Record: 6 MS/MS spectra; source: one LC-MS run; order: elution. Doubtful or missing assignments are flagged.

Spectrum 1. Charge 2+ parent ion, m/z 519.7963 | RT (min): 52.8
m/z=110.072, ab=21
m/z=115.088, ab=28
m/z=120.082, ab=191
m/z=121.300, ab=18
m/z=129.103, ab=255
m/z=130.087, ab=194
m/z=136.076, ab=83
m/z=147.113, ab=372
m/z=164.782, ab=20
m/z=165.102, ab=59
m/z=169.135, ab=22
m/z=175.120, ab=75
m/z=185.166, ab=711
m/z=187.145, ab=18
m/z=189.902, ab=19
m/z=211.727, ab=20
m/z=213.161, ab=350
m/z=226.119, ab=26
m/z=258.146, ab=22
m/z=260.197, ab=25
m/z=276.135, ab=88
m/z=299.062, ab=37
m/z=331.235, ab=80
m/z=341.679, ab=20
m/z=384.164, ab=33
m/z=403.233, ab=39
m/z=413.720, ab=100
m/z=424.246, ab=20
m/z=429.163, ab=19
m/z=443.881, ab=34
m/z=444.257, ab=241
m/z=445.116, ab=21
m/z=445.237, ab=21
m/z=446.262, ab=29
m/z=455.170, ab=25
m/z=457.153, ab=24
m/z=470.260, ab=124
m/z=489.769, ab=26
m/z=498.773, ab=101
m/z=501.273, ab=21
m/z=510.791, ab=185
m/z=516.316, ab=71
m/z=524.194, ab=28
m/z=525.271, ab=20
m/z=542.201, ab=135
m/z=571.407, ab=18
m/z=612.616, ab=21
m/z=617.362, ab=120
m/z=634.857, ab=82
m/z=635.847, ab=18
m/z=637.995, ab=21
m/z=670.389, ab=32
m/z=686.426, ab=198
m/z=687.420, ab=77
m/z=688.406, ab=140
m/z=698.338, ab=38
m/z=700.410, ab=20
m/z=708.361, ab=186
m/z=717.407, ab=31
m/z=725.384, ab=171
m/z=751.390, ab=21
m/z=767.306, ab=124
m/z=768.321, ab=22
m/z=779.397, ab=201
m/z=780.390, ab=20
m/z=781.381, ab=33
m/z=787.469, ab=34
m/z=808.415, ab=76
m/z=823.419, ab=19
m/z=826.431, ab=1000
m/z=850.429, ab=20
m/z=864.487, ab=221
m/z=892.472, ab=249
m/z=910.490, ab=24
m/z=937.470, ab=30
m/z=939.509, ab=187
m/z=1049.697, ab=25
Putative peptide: VLTSLGDAIK + a sodium ion in place of a proton (+21.982 Da) (site open)
Estimated confidence: 0.90
Runners-up: n/a
Observed mass: 1037.578 Da
Labelled peaks: y8 (826.431), a2 (185.166), y1 (147.113), b2 (213.161), y1-H2O (129.103), b9 (892.472), a9 (864.487), b8 (779.397), y1-NH3 (130.087), y9 (939.509), b7 (708.361), parent-H2O^2+ (510.791), y7 (725.384), y9^2+ (470.260), y8^2+ (413.720), y3 (331.235), y8-H2O (808.415), y2 (260.197), int. SLG (258.146), y5 (525.271)

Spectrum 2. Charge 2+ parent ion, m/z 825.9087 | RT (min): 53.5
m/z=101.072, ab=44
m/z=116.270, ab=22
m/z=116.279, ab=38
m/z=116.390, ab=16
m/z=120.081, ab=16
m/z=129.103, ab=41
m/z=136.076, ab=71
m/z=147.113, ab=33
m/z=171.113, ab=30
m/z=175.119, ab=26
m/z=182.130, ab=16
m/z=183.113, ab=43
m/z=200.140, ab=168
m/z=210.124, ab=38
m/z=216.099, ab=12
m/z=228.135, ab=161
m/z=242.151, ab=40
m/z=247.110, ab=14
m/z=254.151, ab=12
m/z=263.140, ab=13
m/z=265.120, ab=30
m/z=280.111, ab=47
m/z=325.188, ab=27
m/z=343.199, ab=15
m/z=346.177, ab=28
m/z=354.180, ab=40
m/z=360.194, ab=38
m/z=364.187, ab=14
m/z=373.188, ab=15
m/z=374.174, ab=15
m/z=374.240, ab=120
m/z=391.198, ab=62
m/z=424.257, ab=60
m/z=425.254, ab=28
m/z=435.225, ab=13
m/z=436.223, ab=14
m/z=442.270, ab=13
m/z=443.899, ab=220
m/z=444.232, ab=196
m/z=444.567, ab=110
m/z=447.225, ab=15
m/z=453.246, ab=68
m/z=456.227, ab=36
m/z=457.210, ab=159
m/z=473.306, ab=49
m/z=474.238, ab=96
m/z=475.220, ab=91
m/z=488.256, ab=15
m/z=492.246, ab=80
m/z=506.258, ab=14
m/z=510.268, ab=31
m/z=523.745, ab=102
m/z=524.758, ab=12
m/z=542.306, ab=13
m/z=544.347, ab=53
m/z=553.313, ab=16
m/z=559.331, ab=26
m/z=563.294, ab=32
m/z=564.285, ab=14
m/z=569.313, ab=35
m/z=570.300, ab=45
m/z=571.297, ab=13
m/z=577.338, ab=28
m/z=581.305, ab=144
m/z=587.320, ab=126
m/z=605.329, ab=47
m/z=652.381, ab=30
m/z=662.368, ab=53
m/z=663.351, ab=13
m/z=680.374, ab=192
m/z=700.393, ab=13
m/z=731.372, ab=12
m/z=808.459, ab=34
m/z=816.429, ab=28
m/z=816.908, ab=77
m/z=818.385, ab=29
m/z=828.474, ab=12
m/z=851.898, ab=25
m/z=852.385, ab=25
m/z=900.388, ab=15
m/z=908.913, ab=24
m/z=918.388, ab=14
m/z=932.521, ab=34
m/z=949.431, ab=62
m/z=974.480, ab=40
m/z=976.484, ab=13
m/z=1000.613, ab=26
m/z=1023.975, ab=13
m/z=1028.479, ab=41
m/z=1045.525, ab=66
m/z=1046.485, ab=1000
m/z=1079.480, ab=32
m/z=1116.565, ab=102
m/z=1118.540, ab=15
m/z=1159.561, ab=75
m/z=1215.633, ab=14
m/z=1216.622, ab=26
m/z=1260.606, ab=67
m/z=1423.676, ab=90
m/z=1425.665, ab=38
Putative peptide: QVYTLPPSQEEMTK
Estimated confidence: 0.99
Runners-up: n/a
Modified residues: none
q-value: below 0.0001
Observed mass: 1649.803 Da
Order taken from the database: Q1-V2, S8-T13
Labelled peaks: y9 (1046.485), a2 (200.140), b2 (228.135), b5-H2O (587.320), y9^2+ (523.745), b4-H2O (474.238), y8^2+ (475.220), y12 (1423.676), b4 (492.246), parent-H2O^2+ (816.908), y10 (1159.561), imm(Y) (136.076), y11 (1260.606), b3 (391.198), y8 (949.431), b5 (605.329), a1 (101.072), y9-H2O (1028.479), y1-H2O (129.103), b2-H2O (210.124), y1 (147.113), int. YT (265.120), a5 (577.338), int. VYT-H2O (346.177), y7 (852.385), b3-NH3 (374.174), b3-H2O (373.188), int. YT-H2O (247.110), int. VYT (364.187), int. VY (263.140), int. SQ (216.099)

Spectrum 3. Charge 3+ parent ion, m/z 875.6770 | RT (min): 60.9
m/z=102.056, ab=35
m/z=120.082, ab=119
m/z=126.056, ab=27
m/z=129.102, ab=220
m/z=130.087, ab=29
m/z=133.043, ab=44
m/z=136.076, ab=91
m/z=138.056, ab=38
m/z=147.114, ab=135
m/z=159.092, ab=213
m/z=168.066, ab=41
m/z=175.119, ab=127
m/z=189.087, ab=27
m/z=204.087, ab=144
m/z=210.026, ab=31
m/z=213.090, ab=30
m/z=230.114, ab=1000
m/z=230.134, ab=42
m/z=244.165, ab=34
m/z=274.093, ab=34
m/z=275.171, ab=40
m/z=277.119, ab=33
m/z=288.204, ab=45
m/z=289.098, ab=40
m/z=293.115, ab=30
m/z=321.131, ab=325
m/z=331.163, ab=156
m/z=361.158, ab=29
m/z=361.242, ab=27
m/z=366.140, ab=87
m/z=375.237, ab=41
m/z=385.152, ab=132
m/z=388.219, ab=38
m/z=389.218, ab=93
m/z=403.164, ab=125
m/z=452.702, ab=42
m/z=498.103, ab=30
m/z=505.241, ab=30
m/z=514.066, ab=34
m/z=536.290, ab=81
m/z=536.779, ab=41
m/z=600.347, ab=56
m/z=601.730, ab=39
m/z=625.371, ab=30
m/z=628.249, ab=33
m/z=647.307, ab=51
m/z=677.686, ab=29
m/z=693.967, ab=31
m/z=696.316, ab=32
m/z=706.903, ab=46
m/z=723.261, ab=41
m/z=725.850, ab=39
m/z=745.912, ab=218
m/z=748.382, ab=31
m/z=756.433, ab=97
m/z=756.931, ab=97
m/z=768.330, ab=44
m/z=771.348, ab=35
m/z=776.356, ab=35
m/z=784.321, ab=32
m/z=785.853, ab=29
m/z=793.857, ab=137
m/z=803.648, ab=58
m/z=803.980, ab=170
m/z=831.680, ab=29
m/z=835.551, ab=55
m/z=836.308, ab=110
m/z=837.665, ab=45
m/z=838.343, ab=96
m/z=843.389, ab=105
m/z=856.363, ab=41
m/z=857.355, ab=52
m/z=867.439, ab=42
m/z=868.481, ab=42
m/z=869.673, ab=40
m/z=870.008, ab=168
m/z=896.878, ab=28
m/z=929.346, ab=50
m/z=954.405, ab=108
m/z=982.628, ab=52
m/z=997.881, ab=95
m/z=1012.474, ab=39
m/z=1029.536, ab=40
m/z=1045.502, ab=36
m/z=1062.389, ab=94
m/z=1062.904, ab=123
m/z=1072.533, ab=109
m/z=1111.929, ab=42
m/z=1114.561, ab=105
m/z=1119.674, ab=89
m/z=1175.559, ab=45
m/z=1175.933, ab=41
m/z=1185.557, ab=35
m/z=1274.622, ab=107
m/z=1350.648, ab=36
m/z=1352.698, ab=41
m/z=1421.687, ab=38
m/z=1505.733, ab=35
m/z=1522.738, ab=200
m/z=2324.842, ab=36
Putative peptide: DTWVEHWPEEDEC(+57.02)QDEENQK with a sodium ion in place of a proton (+21.982 Da) (unlocalised)
Estimated confidence: 0.90
Runners-up: n/a
Observed mass: 2624.009 Da
Labelled peaks: y1-H2O (129.102), imm(W) (159.092), parent-NH3^3+ (870.008), y1 (147.114), b3-H2O (385.152), b3 (403.164), y13^2+ (836.308), b7 (954.405), y15^2+ (997.881), y16^2+ (1062.389), y3 (389.218), y18^3+ (803.648), y5 (647.307), y14^2+ (929.346), imm(C(cam)) (133.043), b6 (768.330), y17^2+ (1111.929), b18^2+ (1175.933), y11^2+ (723.261), y2 (275.171), parent-H2O^3+ (869.673), imm(E) (102.056), y6 (784.321), y1-NH3 (130.087), a2 (189.087)

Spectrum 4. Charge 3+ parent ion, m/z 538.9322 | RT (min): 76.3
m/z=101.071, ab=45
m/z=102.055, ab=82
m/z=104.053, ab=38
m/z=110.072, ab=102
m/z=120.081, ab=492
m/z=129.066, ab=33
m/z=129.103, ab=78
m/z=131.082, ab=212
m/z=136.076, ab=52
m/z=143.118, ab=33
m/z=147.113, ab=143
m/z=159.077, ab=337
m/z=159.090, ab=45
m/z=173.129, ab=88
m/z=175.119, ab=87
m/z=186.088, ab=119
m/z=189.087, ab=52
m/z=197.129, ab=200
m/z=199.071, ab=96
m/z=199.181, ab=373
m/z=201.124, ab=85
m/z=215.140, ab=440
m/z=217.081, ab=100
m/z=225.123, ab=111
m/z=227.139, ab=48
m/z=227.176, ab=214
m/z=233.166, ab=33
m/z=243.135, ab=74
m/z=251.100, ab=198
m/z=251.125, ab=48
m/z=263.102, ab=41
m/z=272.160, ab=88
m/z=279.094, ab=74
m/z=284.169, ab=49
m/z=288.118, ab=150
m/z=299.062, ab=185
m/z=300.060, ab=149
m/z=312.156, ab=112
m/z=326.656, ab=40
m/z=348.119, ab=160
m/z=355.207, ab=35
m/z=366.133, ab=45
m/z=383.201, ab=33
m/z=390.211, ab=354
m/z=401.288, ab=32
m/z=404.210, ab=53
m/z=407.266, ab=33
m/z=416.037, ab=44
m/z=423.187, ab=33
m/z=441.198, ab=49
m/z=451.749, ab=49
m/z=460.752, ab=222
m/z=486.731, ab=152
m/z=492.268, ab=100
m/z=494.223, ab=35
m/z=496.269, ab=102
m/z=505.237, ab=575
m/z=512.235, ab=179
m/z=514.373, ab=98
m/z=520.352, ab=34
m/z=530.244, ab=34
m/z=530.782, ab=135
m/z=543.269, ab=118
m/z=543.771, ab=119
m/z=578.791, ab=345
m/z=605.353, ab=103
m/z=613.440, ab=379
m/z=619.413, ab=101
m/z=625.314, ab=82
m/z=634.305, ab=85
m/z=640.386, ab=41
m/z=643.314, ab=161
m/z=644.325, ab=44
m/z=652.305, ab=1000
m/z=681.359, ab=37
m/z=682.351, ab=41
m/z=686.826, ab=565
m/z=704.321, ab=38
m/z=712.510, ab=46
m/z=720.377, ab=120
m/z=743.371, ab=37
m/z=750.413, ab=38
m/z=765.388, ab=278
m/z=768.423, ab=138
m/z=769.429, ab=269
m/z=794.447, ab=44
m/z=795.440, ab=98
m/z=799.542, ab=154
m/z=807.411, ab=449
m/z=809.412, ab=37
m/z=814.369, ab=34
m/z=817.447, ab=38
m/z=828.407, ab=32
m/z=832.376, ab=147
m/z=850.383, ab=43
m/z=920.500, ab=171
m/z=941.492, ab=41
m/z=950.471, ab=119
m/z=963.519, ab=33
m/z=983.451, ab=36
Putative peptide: unknown
Observed mass: 1613.775 Da

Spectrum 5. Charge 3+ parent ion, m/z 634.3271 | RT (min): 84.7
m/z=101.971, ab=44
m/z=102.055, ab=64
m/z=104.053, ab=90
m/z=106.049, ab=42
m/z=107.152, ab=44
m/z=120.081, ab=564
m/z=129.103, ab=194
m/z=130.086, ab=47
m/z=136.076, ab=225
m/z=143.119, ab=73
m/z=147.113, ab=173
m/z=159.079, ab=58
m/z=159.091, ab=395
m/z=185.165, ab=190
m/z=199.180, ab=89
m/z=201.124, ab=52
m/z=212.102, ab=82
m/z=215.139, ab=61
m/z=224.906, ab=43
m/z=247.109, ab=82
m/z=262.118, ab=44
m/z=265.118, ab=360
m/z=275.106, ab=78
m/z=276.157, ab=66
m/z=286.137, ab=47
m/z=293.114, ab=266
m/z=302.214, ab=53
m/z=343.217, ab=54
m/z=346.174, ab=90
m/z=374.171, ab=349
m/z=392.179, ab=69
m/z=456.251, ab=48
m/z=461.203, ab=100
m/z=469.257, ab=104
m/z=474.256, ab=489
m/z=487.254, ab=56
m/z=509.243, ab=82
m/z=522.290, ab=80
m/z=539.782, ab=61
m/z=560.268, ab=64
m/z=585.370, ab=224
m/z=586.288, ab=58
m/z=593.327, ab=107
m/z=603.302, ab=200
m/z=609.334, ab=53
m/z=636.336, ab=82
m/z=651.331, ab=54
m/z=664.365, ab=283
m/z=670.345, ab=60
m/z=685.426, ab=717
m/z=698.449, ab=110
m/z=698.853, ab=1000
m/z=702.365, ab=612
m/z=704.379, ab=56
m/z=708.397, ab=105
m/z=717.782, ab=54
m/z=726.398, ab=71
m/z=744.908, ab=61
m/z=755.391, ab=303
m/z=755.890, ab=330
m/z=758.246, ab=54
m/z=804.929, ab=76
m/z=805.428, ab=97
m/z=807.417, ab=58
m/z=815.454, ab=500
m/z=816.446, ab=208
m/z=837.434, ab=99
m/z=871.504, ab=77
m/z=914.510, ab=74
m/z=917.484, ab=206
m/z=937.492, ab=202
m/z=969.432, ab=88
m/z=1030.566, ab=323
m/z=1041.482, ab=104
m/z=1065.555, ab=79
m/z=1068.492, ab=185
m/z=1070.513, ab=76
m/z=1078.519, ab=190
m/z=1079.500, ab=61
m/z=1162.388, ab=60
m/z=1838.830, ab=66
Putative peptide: EYVLPSFEVIVEPTEK with a sodium ion in place of a proton (+21.982 Da) (unlocalised)
Estimated confidence: 0.90
Runners-up: n/a
Observed mass: 1899.959 Da
Labelled peaks: y12^2+ (698.853), y6 (702.365), imm(F) (120.081), y7 (815.454), y4 (474.256), a2 (265.118), b3-H2O (374.171), y13^2+ isotope (755.890), y13^2+ (755.391), b2 (293.114), imm(Y) (136.076), y5 (603.302), y1-H2O (129.103), b9-H2O (1068.492), y1 (147.113), y14^2+ isotope (805.428), b8-H2O (969.432), y9 (1065.555), b2-H2O (275.106), y14^2+ (804.929), y8 (914.510), b3 (392.179), y2 (276.157), a1 (102.055), b4-H2O (487.254), y4-H2O (456.251), y1-NH3 (130.086)

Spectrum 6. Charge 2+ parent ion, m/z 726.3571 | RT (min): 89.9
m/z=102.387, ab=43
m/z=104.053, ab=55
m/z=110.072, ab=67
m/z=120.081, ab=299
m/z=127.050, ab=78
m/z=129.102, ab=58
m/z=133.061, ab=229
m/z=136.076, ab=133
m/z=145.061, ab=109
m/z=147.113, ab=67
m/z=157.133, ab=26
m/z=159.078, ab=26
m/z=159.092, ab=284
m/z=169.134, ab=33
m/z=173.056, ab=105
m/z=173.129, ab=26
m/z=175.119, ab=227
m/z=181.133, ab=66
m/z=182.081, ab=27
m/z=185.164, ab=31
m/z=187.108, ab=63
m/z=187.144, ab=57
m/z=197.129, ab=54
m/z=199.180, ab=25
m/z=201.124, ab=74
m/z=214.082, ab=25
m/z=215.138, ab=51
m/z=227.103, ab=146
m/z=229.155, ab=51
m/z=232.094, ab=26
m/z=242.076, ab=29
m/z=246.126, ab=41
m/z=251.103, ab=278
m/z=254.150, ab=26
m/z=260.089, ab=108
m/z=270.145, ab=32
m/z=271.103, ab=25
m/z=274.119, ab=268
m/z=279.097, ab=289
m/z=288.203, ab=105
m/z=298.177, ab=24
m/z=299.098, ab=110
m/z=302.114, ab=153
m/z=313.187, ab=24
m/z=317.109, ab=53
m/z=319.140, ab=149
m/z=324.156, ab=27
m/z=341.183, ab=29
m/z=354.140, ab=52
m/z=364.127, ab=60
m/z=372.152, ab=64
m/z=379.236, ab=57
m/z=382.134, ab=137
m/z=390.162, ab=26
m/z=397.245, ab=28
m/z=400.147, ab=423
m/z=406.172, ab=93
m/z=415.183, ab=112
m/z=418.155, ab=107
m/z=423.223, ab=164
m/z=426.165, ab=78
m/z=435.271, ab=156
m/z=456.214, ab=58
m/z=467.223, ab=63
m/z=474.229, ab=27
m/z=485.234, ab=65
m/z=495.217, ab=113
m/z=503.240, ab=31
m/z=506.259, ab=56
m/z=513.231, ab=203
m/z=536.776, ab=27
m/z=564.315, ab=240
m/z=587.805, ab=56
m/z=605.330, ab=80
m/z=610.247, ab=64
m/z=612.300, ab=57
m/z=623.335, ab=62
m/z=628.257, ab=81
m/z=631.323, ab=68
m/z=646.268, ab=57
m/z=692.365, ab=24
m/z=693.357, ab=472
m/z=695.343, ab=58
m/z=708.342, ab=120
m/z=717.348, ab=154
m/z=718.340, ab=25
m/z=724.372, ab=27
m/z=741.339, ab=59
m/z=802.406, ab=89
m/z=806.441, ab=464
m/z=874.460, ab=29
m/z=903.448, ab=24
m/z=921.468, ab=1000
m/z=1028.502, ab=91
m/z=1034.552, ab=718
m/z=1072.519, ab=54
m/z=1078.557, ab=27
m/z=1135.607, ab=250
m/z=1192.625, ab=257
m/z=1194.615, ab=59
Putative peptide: N(+0.98)GSGTLDLEEFLR
Estimated confidence: 0.99
Runners-up: n/a
Modified residues: deamidation on N1
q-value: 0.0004
Observed mass: 1450.700 Da
Order taken from the database: N1-G2
Labelled peaks: y7 (921.468), y8 (1034.552), y5 (693.357), y6 (806.441), b5-H2O (400.147), imm(F) (120.081), y10 (1192.625), y9 (1135.607), y4 (564.315), y1 (175.119), b6-H2O (513.231), y3 (435.271), parent-H2O^2+ (717.348), b4-H2O (299.098), a2 (145.061), b3 (260.089), b5 (418.155), y2 (288.203), b2 (173.056), b7-H2O (628.257), y11-H2O^2+ (631.323), b8-H2O (741.339), int. TL-CO (187.144), b7 (646.268), y10-H2O^2+ (587.805), int. TL-H2O (197.129), b4 (317.109), int. TL (215.138), b3-H2O (242.076), a5 (390.162), int. GT (159.078), a3 (232.094)

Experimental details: The material is from Homo sapiens. Global proteomics of tracheal aspirate and plasma from intubated extremely premature infants with lung injury, to find the composition and origin of lung fluid proteins and candidate biomarkers of later respiratory outcome. This deposit contains tracheal aspirate and plasma runs from different infants. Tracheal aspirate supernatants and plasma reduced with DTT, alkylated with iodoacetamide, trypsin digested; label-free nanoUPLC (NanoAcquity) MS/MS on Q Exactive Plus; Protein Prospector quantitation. Sample conditions: material: tracheal aspirate; clinical group: intubated premature infant with lung injury. enzyme=trypsin. Precursors were fragmented using HCD.